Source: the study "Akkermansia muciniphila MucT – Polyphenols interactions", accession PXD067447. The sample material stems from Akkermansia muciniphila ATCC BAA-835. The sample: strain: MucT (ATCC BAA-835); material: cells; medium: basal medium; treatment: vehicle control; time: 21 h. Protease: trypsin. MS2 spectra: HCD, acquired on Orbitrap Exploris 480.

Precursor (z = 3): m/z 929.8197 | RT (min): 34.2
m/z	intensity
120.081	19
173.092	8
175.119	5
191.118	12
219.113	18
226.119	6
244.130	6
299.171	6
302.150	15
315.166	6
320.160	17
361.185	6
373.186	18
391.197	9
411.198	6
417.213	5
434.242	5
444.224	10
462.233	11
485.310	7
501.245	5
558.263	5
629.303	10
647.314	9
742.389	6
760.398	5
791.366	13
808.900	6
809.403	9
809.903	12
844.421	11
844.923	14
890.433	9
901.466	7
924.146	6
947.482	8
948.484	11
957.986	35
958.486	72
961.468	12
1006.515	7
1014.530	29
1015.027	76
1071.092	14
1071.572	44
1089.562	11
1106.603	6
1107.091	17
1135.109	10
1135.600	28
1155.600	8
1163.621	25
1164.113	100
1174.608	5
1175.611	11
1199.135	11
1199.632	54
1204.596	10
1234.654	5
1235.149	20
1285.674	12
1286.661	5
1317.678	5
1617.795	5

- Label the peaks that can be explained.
  * 175.119 = y1 +R
* 361.185 = y3 +GE
* 791.366 = y7
* 890.433 = y8 +V
* 961.468 = y9 +A
* 1089.562 = y10 +K
* 1204.596 = y11 +D
* 1317.678 = y12 +I
* 808.900 = y15(2+) +GNQ
* 844.421 = y16(2+) +A
* 957.986 = y19(2+) +GGI
* 1014.530 = y20(2+) +L
* 1106.603 = y22(2+) +AI
* 1135.109 = y23(2+) +G
* 1199.135 = y25(2+) +AG
* 1234.654 = y26(2+) +A
* 219.113 = b2 +FA
* 320.160 = b3 +T
* 391.197 = b4 +A
* 462.233 = b5 +A
* 647.314 = b8 +GGA
* 760.398 = b9 +I
* 1163.621 = b25(2+)
* 1071.572 = y10-18
* 302.150 = b3-18
* 373.186 = b4-18
* 444.224 = b5-18
* 501.245 = b6-18
* 558.263 = b7-18
* 629.303 = b8-18
* 742.389 = b9-18
* 191.118 = a2
* 434.242 = a5
* 924.146 = precursor-17(3+)
* 173.092 = internal AT
* 244.130 = internal DK
* 299.171 = internal GGAI
* 315.166 = internal DKA
* 120.081 = imm. F
* 809.403 = y15(2+)+i
* 809.903 = y15(2+)+2i
* 844.923 = y16(2+)+i
* 958.486 = y19(2+)+i

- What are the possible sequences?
  FATAAGGAILGGIAGNQIDKAVNNTTGER [99%]